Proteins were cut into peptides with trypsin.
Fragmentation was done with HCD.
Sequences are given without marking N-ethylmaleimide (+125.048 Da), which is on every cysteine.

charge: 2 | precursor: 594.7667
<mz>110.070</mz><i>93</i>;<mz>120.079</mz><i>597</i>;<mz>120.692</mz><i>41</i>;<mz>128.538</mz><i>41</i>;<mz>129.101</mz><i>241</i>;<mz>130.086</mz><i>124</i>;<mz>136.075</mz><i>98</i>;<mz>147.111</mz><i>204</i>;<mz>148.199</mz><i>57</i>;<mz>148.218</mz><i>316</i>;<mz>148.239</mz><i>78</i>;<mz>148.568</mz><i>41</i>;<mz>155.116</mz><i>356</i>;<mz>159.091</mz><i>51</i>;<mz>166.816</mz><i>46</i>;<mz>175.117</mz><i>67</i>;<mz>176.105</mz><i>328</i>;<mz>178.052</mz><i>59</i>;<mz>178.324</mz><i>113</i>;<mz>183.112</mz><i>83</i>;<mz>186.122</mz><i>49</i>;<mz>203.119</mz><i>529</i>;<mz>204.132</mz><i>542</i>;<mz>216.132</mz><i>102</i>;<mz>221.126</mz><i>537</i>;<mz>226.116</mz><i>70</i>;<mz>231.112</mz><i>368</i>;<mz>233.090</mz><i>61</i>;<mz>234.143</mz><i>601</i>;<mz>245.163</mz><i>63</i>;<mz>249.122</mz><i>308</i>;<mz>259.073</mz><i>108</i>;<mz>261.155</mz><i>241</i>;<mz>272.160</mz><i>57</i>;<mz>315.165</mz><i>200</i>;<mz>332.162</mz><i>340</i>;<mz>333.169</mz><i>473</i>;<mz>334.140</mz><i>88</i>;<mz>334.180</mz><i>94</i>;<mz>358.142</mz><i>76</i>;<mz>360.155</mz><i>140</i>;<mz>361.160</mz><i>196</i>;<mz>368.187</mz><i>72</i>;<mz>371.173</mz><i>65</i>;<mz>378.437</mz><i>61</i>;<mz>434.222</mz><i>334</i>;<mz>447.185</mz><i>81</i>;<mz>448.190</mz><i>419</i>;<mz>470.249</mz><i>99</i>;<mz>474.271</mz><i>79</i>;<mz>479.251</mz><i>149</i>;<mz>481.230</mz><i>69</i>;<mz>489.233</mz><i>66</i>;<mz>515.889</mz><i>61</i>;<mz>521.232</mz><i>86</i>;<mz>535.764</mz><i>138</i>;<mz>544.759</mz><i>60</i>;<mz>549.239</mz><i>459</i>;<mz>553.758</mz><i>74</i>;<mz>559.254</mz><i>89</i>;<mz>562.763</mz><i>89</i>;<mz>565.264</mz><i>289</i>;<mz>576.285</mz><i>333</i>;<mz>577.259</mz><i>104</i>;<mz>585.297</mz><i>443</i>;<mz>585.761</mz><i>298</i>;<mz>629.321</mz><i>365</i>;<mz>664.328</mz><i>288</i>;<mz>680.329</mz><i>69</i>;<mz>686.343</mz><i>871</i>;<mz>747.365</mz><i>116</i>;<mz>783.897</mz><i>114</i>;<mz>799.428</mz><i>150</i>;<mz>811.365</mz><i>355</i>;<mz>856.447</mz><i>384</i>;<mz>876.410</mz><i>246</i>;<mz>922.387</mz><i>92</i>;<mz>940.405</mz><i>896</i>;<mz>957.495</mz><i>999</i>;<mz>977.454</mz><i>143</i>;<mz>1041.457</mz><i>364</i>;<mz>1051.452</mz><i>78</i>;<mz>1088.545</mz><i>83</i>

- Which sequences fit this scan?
  FTEM(ox)VMTEGK, 95%

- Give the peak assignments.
  120.079 → Imm-F
129.101 → y(1)-H2O
130.086 → y(1)-NH3
147.111 → y(1)
186.122 → y(2)-H2O
204.132 → y(2)
221.126 → a(2)
231.112 → b(2)-H2O
249.122 → b(2)
315.165 → y(3)-H2O
332.162 → internal-VMT
360.155 → b(3)-H2O
434.222 → y(4)
489.233 → y(9)-CH4SO 2+
521.232 → y(9) 2+
562.763 → precursor-CH4SO 2+
565.264 → y(5)
585.761 → precursor-H2O 2+
664.328 → y(6)
747.365 → y(7)-CH4SO
811.365 → y(7)
876.410 → y(8)-CH4SO
922.387 → y(8)-H2O
940.405 → y(8)
977.454 → y(9)-CH4SO
1041.457 → y(9)

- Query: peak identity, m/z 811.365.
  m/z: 811.365 | Ion: y(7) | Description: the last 7 residues (MVMTEGK), charge 1+

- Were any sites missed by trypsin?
  Zero.